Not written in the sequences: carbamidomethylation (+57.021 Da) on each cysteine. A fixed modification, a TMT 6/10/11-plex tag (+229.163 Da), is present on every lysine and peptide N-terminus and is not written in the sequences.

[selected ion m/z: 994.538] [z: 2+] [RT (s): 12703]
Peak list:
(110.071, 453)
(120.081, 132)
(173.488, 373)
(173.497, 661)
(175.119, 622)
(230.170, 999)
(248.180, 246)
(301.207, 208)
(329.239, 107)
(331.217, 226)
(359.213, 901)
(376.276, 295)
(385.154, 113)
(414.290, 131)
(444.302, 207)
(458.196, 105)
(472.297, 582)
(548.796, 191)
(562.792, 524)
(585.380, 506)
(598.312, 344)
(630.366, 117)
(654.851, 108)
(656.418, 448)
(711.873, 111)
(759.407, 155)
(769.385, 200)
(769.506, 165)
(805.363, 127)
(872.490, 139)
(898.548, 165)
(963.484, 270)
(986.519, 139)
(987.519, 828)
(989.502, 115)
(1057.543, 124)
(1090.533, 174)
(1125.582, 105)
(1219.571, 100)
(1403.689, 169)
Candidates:
1. ELLALETALGGQCLDR 0.99
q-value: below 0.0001; Order not fixed by the main ion series: T7-L9, G10-D15
Peak identities: 175.119 y1 | 230.170 intact tag | 331.217 a1 | 359.213 b1 | 444.302 a2 | 472.297 b2 | 585.380 b3 | 656.418 b4 | 769.506 b5 | 805.363 y7 | 898.548 b6 | 1090.533 y10 | 1219.571 y11 | 1403.689 y13
Probable co-eluting peptide: AISEELDHALNDMTSI [z=2] - 414.290 b2 | 630.366 b4 | 759.407 b5 | 872.490 b6 | 987.519 b7

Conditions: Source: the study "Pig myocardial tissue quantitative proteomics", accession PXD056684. Species sampled: Sus scrofa domesticus. Recorded for this sample: strain: Large White; material: myocardial tissue. The peptides come from proteins digested with trypsin. These are HCD spectra acquired on Orbitrap Fusion.